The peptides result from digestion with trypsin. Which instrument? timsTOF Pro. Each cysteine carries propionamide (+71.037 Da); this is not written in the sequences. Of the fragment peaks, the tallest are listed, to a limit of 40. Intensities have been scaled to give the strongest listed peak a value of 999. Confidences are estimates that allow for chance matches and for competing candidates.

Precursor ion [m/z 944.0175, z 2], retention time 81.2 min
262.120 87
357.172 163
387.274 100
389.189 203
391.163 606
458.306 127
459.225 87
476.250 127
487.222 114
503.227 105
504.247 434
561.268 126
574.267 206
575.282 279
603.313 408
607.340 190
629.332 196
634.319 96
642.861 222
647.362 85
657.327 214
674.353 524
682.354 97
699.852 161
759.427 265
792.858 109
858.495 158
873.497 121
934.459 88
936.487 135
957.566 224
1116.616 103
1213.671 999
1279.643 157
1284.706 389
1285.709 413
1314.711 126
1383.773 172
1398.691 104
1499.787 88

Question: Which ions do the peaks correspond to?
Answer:
y3 +VLR: 387.274
y4 +A: 458.306
y7 +QCL: 873.497
y10 +GSV: 1116.616
y11 +P: 1213.671
y11++: 607.340
y12 +A: 1284.706
y12++: 642.861
y13 +V: 1383.773
b2 +FN: 262.120
b3 +E: 391.163
b4 +I: 504.247
b5 +V: 603.313
b6 +A: 674.353
b4-NH3: 487.222
b6-NH3: 657.327
a4: 476.250
y12 M+1: 1285.709

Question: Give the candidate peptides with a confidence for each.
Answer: FNEIVAPGSVQCLAVLR (confidence 99%)
Probably mixed in: M[Oxidation]QINAEEVVVGDLVEVK [z=2] - b4 503.227, b5 574.267, y7 759.427, y8 858.495, y9 957.566, y12 1314.711, y14 1499.787